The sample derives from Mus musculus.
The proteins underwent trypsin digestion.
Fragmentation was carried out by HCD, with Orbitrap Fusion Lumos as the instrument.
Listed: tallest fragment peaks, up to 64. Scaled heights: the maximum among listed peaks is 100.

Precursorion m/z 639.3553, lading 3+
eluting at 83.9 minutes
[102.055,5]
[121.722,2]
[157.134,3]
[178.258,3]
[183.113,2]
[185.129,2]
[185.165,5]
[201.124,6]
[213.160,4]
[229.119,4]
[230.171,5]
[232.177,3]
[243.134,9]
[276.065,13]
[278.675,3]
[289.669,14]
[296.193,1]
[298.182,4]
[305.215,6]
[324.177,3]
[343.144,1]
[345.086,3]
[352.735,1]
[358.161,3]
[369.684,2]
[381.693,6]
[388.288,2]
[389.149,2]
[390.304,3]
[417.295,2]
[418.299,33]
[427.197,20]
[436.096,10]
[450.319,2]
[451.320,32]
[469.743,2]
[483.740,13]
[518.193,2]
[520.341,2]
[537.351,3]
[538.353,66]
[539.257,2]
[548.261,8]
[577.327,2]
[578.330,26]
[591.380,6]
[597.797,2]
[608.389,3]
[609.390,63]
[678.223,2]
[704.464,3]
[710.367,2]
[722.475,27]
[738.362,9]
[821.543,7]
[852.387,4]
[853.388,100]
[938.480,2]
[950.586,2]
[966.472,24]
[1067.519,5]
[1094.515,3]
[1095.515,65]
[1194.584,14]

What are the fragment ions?
451.320,y1
538.353,y2
609.390,y3
722.475,y4
821.543,y5
950.586,y6
418.299,b1
578.330,b2
738.362,b3
853.388,b4
966.472,b5
1095.515,b6
1194.584,b7
520.341,y2-H2O
591.380,y3-H2O
296.193,y3-H2O^2
704.464,y4-H2O
352.735,y4-H2O^2
390.304,a1
710.367,a3
938.480,a5
1067.519,a6
157.134,int LA-CO
185.129,int LA
185.165,int VL-CO
201.124,int DL-CO
213.160,int VL
229.119,int DL
243.134,int LE
276.065,int C[Carbamidomethyl]D
358.161,int DLE
389.149,int C[Carbamidomethyl]DL
436.096,int C[Carbamidomethyl]C[Carbamidomethyl]D
518.193,int C[Carbamidomethyl]DLE
102.055,immonium E
305.215,cleaved tag

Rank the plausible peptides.
[TMTpro]-IC[Carbamidomethyl]C[Carbamidomethyl]DLEVLASK[TMTpro]
Probability: 0.99

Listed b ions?
b1, b2, b3, b4, b5, b6 and b7.

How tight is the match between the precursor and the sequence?
From the calculated m/z, 639.3541, an error of +1.9 ppm follows.

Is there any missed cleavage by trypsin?
The peptide contains none.